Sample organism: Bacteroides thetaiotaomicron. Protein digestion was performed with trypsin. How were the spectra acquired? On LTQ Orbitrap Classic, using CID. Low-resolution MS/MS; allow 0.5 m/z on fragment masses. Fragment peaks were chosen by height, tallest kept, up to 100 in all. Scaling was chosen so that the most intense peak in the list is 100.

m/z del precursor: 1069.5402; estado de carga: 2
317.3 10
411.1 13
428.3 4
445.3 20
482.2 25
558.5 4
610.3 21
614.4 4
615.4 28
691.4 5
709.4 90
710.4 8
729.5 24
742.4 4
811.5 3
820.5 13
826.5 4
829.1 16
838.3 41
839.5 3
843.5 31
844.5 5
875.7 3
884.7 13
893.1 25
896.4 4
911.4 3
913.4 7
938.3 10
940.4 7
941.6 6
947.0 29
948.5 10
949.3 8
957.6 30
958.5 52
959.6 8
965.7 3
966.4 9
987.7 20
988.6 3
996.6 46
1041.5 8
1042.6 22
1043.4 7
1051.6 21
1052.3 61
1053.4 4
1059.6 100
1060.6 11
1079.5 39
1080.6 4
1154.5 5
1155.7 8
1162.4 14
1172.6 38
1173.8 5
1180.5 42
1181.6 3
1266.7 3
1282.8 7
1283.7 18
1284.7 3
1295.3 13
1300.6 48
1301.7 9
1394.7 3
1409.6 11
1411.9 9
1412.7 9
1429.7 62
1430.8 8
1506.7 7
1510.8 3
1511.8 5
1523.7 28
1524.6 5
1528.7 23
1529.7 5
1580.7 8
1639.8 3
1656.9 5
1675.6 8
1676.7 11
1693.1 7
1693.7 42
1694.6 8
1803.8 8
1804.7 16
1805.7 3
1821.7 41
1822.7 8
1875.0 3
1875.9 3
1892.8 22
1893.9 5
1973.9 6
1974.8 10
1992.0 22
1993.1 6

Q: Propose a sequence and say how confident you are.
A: (pyro)-QIEGAQVEQITDNNGLQAVK 99%

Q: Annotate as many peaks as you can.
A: 317.3 is y3+, 411.1 is b4+, 428.3 is y4-NH3+, 445.3 is y4+, 482.2 is b5+, 558.5 is y5+, 610.3 is b6+, 615.4 is y6+, 691.4 is b7-H2O+, 709.4 is b7+, 710.4 is b7+ M+1, 729.5 is y7+, 820.5 is b8-H2O+, 826.5 is y8-NH3+, 829.1 is y15++, 838.3 is b8+, 843.5 is y8+, 844.5 is y8+ M+1, 893.1 is y17++, 938.3 is a9+, 940.4 is y9-H2O+, 948.5 is b9-H2O+, 957.6 is y18++, 958.5 is y9+, 959.6 is y9+ M+1, 966.4 is b9+, 1041.5 is y10-H2O+, 1042.6 is y10-NH3+, 1043.4 is y10-NH3+ M+1, 1051.6 is a10+, 1059.6 is y10+, 1079.5 is b10+, 1080.6 is b10+ M+1, 1154.5 is y11-H2O+, 1155.7 is y11-NH3+, 1162.4 is b11-H2O+, 1172.6 is y11+, 1173.8 is y11+ M+1, 1180.5 is b11+, 1181.6 is b11+ M+1, 1282.8 is y12-H2O+, 1283.7 is y12-NH3+, 1284.7 is y12-NH3+ M+1, 1295.3 is b12+, 1300.6 is y12+, 1301.7 is y12+ M+1, 1409.6 is b13+, 1412.7 is y13-NH3+, 1429.7 is y13+, 1430.8 is y13+ M+1, 1506.7 is b14-NH3+, 1510.8 is y14-H2O+, 1511.8 is y14-NH3+, 1523.7 is b14+, 1524.6 is b14+ M+1, 1528.7 is y14+, 1529.7 is y14+ M+1, 1580.7 is b15+, 1639.8 is y15-NH3+, 1656.9 is y15+, 1676.7 is b16-NH3+, 1693.7 is b16+, 1694.6 is b16+ M+1, 1803.8 is b17-H2O+, 1804.7 is b17-NH3+, 1805.7 is b17-NH3+ M+1, 1821.7 is b17+, 1822.7 is b17+ M+1, 1875.0 is b18-H2O+, 1892.8 is b18+, 1893.9 is b18+ M+1, 1973.9 is b19-H2O+, 1974.8 is b19-NH3+, 1992.0 is b19+, 1993.1 is b19+ M+1

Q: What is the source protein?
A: OmpA family protein (DW011_15625, A0A415LZ68), residues 113 to 132; number of other genes with the same peptide: 3.

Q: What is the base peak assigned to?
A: Peak m/z 1059.6 -> y10+: the last 10 residues (TDNNGLQAVK), charge 1+.

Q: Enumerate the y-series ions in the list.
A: y3, y4, y5, y6, y7, y8, y9, y10, y11, y12, y13, y14, y15, y17 and y18.